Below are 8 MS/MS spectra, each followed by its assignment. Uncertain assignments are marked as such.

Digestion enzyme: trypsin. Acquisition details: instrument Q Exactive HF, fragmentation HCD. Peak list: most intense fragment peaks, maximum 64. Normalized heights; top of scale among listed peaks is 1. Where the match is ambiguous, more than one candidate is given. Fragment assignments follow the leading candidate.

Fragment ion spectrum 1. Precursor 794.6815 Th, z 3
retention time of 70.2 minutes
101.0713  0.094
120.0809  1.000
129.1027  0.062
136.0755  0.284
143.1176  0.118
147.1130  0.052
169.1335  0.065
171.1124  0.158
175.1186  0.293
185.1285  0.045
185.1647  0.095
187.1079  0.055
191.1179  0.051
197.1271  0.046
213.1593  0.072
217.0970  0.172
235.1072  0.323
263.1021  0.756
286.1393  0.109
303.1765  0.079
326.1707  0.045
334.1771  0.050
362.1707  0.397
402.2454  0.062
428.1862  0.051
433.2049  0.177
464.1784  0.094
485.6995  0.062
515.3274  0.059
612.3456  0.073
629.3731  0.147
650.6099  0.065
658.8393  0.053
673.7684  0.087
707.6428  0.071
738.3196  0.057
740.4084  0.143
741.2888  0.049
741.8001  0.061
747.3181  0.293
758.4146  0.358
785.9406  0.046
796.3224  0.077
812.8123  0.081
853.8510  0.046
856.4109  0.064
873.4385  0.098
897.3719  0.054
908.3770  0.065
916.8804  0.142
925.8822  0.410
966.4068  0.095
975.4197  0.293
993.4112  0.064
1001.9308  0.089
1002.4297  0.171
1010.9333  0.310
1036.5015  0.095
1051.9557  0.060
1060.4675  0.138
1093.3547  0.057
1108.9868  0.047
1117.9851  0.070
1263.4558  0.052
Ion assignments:
mz,ion
175.1186,y1
303.1765,y2
402.2454,y3
515.3274,y4
629.3731,y5
758.4146,y6
873.4385,y7
1036.5015,y8
897.3719,y15++
925.8822,y16++
975.4197,y17++
1010.9333,y18++
1060.4675,y19++
1117.9851,y20++
263.1021,b2
362.1707,b3
433.2049,b4
612.3456,y5-NH3
740.4084,y6-H2O
856.4109,y7-NH3
796.3224,y13-NH3++
916.8804,y16-H2O++
966.4068,y17-H2O++
1001.9308,y18-H2O++
1002.4297,y18-NH3++
1051.9557,y19-NH3++
1108.9868,y20-H2O++
235.1072,a2
334.1771,a3
143.1176,VA-CO internal
171.1124,VA internal
185.1647,LV-CO internal
213.1593,LV internal
286.1393,DVA internal
464.1784,GQYD internal
101.0713,Q immonium
120.0809,F immonium
136.0755,Y immonium
Likeliest peptide: FDVAVGANDAYGQYDENLVQR plus a calcium ion in place of two protons (+37.947 Da), site not determined (highly likely, 90%)

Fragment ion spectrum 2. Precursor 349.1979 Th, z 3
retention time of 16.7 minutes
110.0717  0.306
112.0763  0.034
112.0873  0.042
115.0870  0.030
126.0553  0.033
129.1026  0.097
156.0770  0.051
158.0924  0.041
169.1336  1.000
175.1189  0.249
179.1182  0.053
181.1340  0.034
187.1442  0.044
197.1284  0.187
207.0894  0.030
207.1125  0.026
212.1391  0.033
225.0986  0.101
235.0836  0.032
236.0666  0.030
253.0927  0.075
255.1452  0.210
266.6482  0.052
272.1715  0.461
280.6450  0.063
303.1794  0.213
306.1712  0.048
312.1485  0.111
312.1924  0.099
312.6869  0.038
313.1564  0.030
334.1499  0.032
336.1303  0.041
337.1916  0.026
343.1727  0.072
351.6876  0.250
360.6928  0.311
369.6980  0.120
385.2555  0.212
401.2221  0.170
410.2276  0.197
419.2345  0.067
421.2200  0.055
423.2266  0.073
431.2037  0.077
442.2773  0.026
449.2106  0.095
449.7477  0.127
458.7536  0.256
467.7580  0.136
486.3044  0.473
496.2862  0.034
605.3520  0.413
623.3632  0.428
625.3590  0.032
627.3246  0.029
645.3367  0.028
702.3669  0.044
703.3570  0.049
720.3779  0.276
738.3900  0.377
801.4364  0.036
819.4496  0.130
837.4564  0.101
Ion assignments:
mz,ion
175.1189,y1
272.1715,y2
385.2555,y3
486.3044,y4
280.6450,b4++
158.0924,y1-NH3
255.1452,y2-NH3
496.2862,b4-CH4SO
112.0873,R-NH3 immonium
Likeliest peptide: RE[Methyl]IM[Oxidation]TLPR (more likely than not, 70%); R[Methyl]EIM[Oxidation]TLPR (less likely, 15%)

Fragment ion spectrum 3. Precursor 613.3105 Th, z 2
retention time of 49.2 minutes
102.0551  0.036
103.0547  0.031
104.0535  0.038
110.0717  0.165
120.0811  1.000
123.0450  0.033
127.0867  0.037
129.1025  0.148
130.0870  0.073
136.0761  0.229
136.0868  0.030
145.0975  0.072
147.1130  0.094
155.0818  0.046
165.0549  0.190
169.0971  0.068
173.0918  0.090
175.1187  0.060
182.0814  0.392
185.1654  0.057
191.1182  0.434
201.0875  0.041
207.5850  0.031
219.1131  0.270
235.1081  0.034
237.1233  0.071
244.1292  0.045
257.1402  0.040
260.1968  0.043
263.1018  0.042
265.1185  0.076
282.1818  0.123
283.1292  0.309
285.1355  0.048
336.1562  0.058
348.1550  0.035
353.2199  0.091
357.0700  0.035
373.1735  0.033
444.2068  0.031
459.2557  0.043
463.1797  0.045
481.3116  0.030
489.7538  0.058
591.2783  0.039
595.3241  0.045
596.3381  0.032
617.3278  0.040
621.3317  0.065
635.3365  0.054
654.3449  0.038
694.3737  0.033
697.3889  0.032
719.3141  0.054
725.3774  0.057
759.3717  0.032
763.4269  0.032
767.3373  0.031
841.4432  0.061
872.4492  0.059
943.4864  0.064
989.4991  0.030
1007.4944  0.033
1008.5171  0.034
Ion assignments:
mz,ion
182.0814,y1
283.1292,y2
635.3365,y6
763.4269,y7
1007.4944,y9
219.1131,b2
348.1550,b3
463.1797,b4
591.2783,b5
759.3717,b7
872.4492,b8
943.4864,b9
265.1185,y2-H2O
336.1562,y3-H2O
617.3278,y6-H2O
989.4991,y9-H2O
191.1182,a2
145.0975,AT-CO internal
155.0818,AT-H2O internal
169.0971,PA internal
173.0918,AT internal
201.0875,AE internal
244.1292,DK internal
282.1818,PAL internal
353.2199,PALA internal
373.1735,EDK internal
444.2068,AEDK internal
102.0551,E immonium
120.0811,F immonium
136.0761,Y immonium
Likeliest peptide: FAEDKPALATY (almost certain, 99%)
Mods: none; Theoretical neutral mass: 1224.6027 Da; Cleavages seen: 8 of 10; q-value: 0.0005

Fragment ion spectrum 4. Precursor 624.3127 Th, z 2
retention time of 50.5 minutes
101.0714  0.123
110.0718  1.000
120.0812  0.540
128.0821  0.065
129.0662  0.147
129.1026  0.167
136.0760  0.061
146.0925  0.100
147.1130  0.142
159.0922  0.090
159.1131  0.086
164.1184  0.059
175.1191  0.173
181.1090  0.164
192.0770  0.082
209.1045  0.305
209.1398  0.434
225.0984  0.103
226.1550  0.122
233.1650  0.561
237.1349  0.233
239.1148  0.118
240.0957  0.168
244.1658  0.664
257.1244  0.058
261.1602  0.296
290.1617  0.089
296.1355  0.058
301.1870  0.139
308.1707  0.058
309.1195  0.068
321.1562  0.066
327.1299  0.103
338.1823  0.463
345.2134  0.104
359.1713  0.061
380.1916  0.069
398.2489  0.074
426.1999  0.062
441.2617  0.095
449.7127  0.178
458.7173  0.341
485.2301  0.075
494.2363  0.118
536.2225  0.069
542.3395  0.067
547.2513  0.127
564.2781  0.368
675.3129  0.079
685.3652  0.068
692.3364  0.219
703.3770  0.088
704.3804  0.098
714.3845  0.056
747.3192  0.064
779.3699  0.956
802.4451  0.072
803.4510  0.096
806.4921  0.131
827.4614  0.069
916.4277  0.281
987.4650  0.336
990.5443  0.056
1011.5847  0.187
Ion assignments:
mz,ion
175.1191,y1
338.1823,y2
564.2781,y4
692.3364,y5
779.3699,y6
916.4277,y7
458.7173,y7++
987.4650,y8
494.2363,y8++
261.1602,b2
321.1562,y2-NH3
547.2513,y4-NH3
675.3129,y5-NH3
449.7127,y7-H2O++
485.2301,y8-H2O++
233.1650,a2
181.1090,AH-CO internal
209.1045,AH internal
225.0984,HS internal
296.1355,AHS internal
101.0714,Q immonium
110.0718,H immonium
120.0812,F immonium
136.0760,Y immonium
Likeliest peptide: FLAHSQPEYR (almost certain, 99%)
Mods: none; Theoretical neutral mass: 1246.6095 Da; Cleavages seen: 7 of 9; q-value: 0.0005

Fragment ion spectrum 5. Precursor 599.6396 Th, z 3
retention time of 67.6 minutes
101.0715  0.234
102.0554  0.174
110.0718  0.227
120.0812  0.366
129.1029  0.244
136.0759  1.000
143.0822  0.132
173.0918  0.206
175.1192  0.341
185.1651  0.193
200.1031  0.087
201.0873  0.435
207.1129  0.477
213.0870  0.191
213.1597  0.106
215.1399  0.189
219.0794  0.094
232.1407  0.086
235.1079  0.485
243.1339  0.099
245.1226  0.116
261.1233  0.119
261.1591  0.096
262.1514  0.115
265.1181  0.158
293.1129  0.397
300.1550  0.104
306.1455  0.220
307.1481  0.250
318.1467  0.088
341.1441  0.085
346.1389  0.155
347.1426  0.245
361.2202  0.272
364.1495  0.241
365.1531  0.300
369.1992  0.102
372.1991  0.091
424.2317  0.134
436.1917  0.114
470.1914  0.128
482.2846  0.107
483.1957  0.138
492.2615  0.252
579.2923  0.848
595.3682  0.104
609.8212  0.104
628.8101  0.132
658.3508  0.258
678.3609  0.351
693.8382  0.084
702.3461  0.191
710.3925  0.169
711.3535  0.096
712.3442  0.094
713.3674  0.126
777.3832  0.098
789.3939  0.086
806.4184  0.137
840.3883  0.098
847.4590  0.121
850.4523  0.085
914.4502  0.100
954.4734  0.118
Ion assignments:
mz,ion
175.1192,y1
232.1407,y2
914.4502,y8
713.3674,y13++
201.0873,b2
300.1550,b3
372.1991,y4-CH4SO
850.4523,y8-CH4SO
173.0918,a2
102.0554,E immonium
110.0718,H immonium
Likeliest peptide: AEVAPDLSVHLLDGM[Oxidation]GR as its M+1 isotope (highly likely, 90%)
Mods: oxidation on M15; Theoretical neutral mass: 1794.8934 Da; Cleavages seen: 6 of 16; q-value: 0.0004

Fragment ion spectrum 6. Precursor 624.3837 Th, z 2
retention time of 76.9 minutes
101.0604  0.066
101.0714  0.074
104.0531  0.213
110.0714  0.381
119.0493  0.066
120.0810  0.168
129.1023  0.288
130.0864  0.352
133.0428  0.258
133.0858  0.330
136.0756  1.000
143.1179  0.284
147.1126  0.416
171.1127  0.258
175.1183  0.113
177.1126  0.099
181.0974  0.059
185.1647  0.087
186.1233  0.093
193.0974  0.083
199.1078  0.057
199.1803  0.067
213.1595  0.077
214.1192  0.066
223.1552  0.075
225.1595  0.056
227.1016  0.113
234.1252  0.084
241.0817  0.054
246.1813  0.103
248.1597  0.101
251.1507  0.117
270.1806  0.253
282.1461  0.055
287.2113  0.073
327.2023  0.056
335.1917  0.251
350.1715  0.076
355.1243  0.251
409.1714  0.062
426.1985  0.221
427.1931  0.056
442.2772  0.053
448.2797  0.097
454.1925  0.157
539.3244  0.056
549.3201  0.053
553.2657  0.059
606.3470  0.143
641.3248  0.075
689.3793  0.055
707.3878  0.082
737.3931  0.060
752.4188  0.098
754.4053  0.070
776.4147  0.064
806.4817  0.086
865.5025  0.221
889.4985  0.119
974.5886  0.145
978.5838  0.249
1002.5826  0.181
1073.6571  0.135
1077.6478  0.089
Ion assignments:
mz,ion
147.1126,y1
246.1813,y2
752.4188,y6
865.5025,y7
978.5838,y8
1077.6478,y9
539.3244,y9++
171.1127,b2
270.1806,b3
776.4147,b7
889.4985,b8
1002.5826,b9
129.1023,y1-H2O
130.0864,y1-NH3
143.1179,a2
974.5886,a9
Likeliest peptide: GLVLIEELLVK plus a sodium ion in place of a proton (+21.982 Da), site not determined (highly likely, 90%)

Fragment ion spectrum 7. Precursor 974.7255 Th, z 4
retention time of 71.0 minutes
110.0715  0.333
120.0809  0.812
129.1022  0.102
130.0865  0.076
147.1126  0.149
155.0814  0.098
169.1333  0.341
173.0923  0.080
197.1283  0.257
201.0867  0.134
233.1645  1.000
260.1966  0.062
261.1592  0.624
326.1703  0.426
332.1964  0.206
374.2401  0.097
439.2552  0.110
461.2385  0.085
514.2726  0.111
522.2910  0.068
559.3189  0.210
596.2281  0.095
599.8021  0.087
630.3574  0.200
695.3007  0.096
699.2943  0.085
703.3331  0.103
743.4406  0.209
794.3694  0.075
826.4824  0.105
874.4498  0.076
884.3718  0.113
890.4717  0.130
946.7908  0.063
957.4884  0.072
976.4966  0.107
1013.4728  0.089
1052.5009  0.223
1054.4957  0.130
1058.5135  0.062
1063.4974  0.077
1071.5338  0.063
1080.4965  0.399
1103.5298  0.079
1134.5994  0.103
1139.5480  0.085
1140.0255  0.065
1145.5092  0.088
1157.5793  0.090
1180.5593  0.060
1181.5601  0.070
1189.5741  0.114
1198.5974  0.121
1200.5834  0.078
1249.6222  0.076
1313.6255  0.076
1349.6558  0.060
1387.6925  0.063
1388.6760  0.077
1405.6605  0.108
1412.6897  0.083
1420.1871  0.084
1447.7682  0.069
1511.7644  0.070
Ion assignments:
mz,ion
147.1126,y1
260.1966,y2
374.2401,y3
559.3189,y5
630.3574,y6
743.4406,y7
890.4717,y8
514.2726,y9++
1198.5974,y11
599.8021,y11++
1313.6255,y12
1412.6897,y13
1511.7644,y14
874.4498,y16++
1103.5298,y20++
1189.5741,y22++
261.1592,b2
332.1964,b3
461.2385,b4
699.2943,b6
884.3718,b8
1080.4965,b10
1405.6605,b13
1349.6558,b25++
129.1022,y1-H2O
130.0865,y1-NH3
826.4824,y8-CH4SO
1134.5994,y11-CH4SO
1249.6222,y12-CH4SO
1447.7682,y14-CH4SO
1071.5338,y20-CH4SO++
1157.5793,y22-CH4SO++
1180.5593,y22-H2O++
233.1645,a2
1052.5009,a10
155.0814,GP internal
169.1333,PV-CO internal
173.0923,TA internal
197.1283,PV internal
201.0867,AE internal
326.1703,PVE internal
439.2552,PVEI internal
522.2910,PVPVE internal
110.0715,H immonium
120.0809,F immonium
Likeliest peptide: FLAETDQGPVPVEITAVEDDHVVVDGNHM[Oxidation]LAGQNLK plus a sodium ion in place of a proton (+21.982 Da), site not determined (highly likely, 90%)

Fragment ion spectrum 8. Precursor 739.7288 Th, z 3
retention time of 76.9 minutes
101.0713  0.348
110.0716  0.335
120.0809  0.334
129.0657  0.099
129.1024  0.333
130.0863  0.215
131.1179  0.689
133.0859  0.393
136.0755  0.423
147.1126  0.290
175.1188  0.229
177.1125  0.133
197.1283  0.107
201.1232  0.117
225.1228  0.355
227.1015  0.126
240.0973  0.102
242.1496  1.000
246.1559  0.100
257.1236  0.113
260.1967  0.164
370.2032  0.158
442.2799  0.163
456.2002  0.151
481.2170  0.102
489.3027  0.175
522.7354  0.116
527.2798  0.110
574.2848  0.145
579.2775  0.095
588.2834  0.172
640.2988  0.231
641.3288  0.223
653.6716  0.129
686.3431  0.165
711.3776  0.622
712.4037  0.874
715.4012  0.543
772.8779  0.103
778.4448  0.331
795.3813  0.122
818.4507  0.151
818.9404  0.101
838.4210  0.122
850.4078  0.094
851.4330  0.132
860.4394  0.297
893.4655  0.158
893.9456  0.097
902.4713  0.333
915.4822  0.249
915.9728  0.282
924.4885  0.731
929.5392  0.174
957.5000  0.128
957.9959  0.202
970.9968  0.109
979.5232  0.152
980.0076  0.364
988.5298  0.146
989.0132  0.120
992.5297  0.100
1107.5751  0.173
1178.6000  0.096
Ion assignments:
mz,ion
147.1126,y1
260.1967,y2
489.3027,y4
715.4012,y6
929.5392,y8
818.4507,y14++
924.4885,y16++
988.5298,y17++
242.1496,b2
370.2032,b3
129.1024,y1-H2O
130.0863,y1-NH3
915.4822,y16-H2O++
915.9728,y16-NH3++
979.5232,y17-H2O++
980.0076,y17-NH3++
225.1228,b2-NH3
101.0713,Q immonium
Likeliest peptide: LQQPDIVETLITLPETQLK + a calcium ion in place of two protons (+37.947 Da) (site open) (about even, 40%)